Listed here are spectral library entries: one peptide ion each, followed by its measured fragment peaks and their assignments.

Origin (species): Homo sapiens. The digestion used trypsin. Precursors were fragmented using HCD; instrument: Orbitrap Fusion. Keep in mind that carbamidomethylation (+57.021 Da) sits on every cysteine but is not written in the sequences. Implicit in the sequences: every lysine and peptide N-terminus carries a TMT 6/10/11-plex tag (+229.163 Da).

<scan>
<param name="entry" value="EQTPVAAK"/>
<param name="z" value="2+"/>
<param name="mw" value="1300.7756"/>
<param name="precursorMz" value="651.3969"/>
<Mz>173.150 173.457 175.119 230.170 248.181 331.217 359.212 376.276 447.313 459.277 487.272 518.350 544.292 560.322 564.762 588.319 618.857 629.383 630.360 642.391 642.816 643.308 713.471 714.472 756.448 784.438 807.468 815.520 855.480 926.512 943.577 1072.625 1126.637 1128.517 1128.650 1129.651 1143.655 1144.660 1146.665 1147.667</Mz>
<height>5.1 29.8 7.8 49.8 4.5 14.5 32.9 26.9 21.9 6.7 40.2 26.9 10.0 21.2 6.8 64.3 21.2 27.4 4.6 21.4 14.6 5.6 4.4 100.0 6.4 14.1 4.7 27.4 18.4 16.2 23.6 18.0 5.4 8.4 4.5 6.4 26.3 68.5 64.8 68.3</height>
<annotation>"" "" "" "intact tag" "" "a1" "b1" "y1" "y2" "a2" "b2" "y3" "" "a3" "" "b3" "" "" "" "precursor-H2O²⁺" "" "" "" "y5" "a5" "b5" "" "y6" "b6" "b7" "y7" "" "" "" "" "" "" "" "" ""</annotation>
</scan>
Confidence: very high

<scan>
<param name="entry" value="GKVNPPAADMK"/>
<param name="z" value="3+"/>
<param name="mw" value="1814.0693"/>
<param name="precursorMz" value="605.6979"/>
<Mz>110.071 230.170 248.181 308.731 322.728 358.265 372.262 376.276 415.286 420.771 428.782 429.284 431.238 477.811 479.765 507.317 561.856 572.849 573.350 597.376 599.692 600.023 622.343 644.450 654.888 693.381 703.445 743.519 764.419 793.462 821.470 821.969 828.981 829.483 829.982 830.984 857.562 861.471 958.525 1072.566</Mz>
<height>6.5 24.7 5.5 6.3 5.5 11.8 8.4 12.6 16.7 5.0 6.9 100.0 8.5 29.5 53.6 38.6 12.8 18.6 26.0 7.0 6.9 31.0 12.5 7.8 30.3 19.1 6.5 8.0 18.5 8.8 4.9 6.0 26.8 42.4 56.2 66.1 51.1 43.3 42.6 7.2</height>
<annotation>"" "intact tag" "" "" "b2²⁺" "y1-H2O" "b3²⁺" "y1" "" "b4-NH3²⁺" "" "b4²⁺" "y6²⁺" "b5²⁺" "y7²⁺" "y2" "b7²⁺" "" "" "b8²⁺" "precursor-H2O³⁺" "precursor-NH3³⁺" "y3" "b2" "b9²⁺" "y4" "" "b3" "y5" "" "" "" "" "" "" "" "b4" "y6" "y7" "y8"</annotation>
</scan>
Confidence: very high